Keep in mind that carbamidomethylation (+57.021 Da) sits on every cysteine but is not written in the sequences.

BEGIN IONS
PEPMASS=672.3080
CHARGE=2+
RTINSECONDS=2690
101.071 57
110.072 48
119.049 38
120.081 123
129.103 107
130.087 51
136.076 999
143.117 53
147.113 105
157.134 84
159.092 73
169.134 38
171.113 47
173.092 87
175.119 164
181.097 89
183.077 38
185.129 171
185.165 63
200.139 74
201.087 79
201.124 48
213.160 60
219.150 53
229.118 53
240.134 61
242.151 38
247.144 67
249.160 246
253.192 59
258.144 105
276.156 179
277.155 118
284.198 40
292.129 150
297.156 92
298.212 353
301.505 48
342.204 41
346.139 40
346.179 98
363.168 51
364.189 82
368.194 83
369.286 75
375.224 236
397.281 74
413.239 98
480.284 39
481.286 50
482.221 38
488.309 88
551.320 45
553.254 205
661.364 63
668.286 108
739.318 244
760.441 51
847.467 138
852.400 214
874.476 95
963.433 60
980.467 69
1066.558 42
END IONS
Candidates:
#1 EAYQLADAFCR, very strong, 99%
Calculated monoisotopic mass: 1342.5976 Da
Error: +2.9 ppm
Share of listed intensity explained: 38%
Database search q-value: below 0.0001
Organism: Streptomyces peucetius
Precursor neutral mass: 1342.601 Da
Stretches of unproven order: E1-A2, F9-C10
Explained peaks:
- immonium Y, 136.076
- y6, 739.318
- y7, 852.400
- y4, 553.254
- y1, 175.119
- immonium F, 120.081
- y5, 668.286
- a2, 173.092
- b2, 201.087
- y8, 980.467
- y8-NH3, 963.433
- immonium Q, 101.071
- internal AYQ, 363.168
- b3-H2O, 346.139
- y3, 482.221
- b2-H2O, 183.077
Apparently also in the isolation window: YLSMPAQAIGYK, 2+, precursor 671.35. Ions: y1 147.113, b2 277.155, b3 364.189, y4 480.284, y5 551.320, y8 847.467

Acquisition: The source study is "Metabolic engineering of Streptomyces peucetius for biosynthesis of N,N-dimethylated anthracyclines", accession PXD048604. Sample organism: Streptomyces peucetius subsp. caesius. Digestion was done with trypsin. Spectra from Q Exactive HF, fragmentation method HCD.